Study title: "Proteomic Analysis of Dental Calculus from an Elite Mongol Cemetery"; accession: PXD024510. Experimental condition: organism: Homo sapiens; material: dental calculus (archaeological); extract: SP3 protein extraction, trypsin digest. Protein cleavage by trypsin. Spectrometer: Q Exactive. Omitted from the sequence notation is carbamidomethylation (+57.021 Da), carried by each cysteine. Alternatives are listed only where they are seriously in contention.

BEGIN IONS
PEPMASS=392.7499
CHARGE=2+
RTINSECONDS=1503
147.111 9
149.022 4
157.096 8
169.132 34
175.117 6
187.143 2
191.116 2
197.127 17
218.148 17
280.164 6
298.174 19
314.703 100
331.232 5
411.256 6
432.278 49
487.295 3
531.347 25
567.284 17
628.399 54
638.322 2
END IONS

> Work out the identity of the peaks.
y1 147.111, y2 218.148, y3 331.232, y4 432.278, y5 531.347, y6 628.399, y6++ 314.703, b2 157.096, internal VP-CO 169.132, internal VP 197.127, internal PVT-H2O 280.164, internal PVT 298.174, internal PVTI 411.256

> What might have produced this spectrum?
1. GVPVTIAK	0.99

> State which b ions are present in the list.
b2.